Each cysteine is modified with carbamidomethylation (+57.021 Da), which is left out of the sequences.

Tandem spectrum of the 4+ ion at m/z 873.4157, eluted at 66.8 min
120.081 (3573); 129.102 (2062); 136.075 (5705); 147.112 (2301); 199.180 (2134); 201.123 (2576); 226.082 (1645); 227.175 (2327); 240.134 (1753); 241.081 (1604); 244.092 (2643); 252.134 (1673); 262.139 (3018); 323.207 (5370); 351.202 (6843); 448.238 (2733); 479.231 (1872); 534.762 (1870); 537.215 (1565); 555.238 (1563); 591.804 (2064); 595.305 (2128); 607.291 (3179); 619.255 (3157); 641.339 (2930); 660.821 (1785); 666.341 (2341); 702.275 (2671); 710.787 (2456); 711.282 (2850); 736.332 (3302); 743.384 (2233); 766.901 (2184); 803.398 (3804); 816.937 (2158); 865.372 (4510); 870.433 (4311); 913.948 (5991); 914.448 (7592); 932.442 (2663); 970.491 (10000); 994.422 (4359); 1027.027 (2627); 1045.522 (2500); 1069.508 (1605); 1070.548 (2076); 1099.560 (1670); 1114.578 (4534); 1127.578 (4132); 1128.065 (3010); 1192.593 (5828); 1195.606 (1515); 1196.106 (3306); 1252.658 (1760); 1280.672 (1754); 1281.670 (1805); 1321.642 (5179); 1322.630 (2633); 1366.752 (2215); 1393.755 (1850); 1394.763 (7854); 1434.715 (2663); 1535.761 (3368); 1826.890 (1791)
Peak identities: 120.08 = imm(F), 129.10 = y1-H2O+, 147.11 = y1+, 199.18 = internal IL-CO, 201.12 = internal SI, 226.08 = internal EN-H2O, 227.18 = internal IL, 244.09 = internal EN, 262.14 = y2+, 448.24 = y4+, 479.23 = b4+, 595.31 = y5+, 607.29 = b5+, 619.26 = b10++, 666.34 = y6+, 710.79 = b13-H2O++, 711.28 = b13-NH3++, 736.33 = b6+, 803.40 = y7+, 865.37 = b7+, 870.43 = y15++, 913.95 = y16++, 914.45 = y16++ isotope, 932.44 = y8+, 970.49 = y17++, 994.42 = b8+, 1027.03 = y18++, 1045.52 = y9+, 1070.55 = y19++, 1127.58 = y21++, 1192.59 = y10+, 1321.64 = y11+, 1434.72 = y12+, 1535.76 = y13+, 1826.89 = y16+
Leading candidate: GK[Formyl]HQQEEENEGGSILSGFTLEFLEHAFSVDK, probability 90%
Molecular formula: C153H228N40O54
Monoisotopic mass: 3489.6325 Da
Precursor error: +0.4 ppm
Source protein: Glycinin G1 (GY1, P04776)
Residues: 207-237
Neutral mass: 3489.634 Da

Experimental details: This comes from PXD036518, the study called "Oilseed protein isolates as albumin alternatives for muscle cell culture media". Sample details: organism: Glycine max; material: soybean protein isolate; extract: alkaline extraction, acid precipitation, soluble at pH 7.2, ultrafiltration 3 kDa. Proteins were digested with trypsin. The fragmentation method was HCD, and the measurements were made on Orbitrap Exploris 480.